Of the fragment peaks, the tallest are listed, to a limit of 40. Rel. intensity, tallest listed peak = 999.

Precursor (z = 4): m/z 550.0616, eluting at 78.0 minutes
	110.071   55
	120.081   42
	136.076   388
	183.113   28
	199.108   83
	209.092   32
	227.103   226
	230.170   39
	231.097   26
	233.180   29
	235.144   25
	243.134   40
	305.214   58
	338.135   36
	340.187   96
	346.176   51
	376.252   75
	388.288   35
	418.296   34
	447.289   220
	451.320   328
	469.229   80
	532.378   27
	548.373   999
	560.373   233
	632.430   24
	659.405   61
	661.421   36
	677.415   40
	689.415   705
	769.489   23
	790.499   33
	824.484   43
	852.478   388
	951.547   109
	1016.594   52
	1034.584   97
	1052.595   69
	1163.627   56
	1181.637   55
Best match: [+304.2071]-AALEYVTEPELEPK[+304.2071] [very high]
Mods: a TMTpro tag on the N-terminus and a TMTpro tag on K14
Chemical formula: C88[13C]14H163N17[15N]4O31
Bond coverage: 12 of 13
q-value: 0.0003
Order not shown by the fragments: P9-E10
Annotation: 451.320 -> y1 | 548.373 -> y2 | 677.415 -> y3 | 790.499 -> y4 | 1016.594 -> y6 | 376.252 -> b1 | 447.289 -> b2 | 560.373 -> b3 | 689.415 -> b4 | 852.478 -> b5 | 951.547 -> b6 | 1052.595 -> b7 | 1181.637 -> b8 | 659.405 -> y3-H2O | 1034.584 -> b7-H2O | 1163.627 -> b8-H2O | 532.378 -> a3 | 661.421 -> a4 | 824.484 -> a5 | 199.108 -> EP-CO internal | 209.092 -> EP-H2O internal | 227.103 -> EP internal | 231.097 -> TE internal | 243.134 -> LE internal | 340.187 -> PEL internal | 469.229 -> EPEL internal | 136.076 -> imm Y | 305.214 -> tag ion

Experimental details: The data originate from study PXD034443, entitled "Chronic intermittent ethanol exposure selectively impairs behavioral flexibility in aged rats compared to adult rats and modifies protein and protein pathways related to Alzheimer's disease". The sample analysed here came from Rattus norvegicus. Experimental condition: material: hippocampus; time: aged (70 weeks old at start); tmt mix: ethanol gavage and water gavage rats; fraction: 18. Peptides were generated by digestion with trypsin. The mass spectrometer used for acquisition was Q Exactive HF.